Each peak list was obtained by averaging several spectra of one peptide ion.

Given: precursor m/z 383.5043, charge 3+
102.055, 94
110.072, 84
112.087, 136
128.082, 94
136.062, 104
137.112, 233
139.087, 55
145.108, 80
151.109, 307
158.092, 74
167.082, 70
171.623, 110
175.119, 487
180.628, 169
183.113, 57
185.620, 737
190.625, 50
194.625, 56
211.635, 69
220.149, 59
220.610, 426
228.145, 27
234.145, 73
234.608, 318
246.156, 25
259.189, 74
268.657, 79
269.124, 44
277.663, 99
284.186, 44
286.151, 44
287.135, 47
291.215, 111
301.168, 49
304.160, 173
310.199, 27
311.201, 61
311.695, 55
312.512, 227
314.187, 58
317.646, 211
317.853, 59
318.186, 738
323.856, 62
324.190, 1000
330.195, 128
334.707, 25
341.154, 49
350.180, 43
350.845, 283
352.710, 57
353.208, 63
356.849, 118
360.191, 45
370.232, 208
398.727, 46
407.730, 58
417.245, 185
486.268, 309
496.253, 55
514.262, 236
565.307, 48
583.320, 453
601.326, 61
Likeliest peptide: (+144.10)-RS(+79.97)S(+79.97)PLER
How sure: low
Close rivals: (+144.10)-RS(+79.97)PS(+79.97)LER - low
Fragment annotation for the first candidate:
| m/z | ion |
|---|---|
| 102.06 | E immonium |
| 112.09 | R-NH3 immonium |
| 145.11 | whole tag |
| 151.11 | b1 2+ |
| 158.09 | y1-NH3 |
| 175.12 | y1 |
| 185.62 | b2-H3PO4 2+ |
| 234.61 | b2 2+ |
| 286.15 | y2-H2O |
| 287.14 | y2-NH3 |
| 304.16 | y2 |
| 317.65 | b4-H3PO4 2+ |
| 341.15 | y5 2+ |
| 350.85 | precursor-H3PO4 3+ |
| 370.23 | b2-H3PO4 |
| 417.25 | y3 |
| 583.32 | y5-H3PO4 |

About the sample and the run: The sample was taken from Mus musculus. The technique used to fragment the peptides was HCD.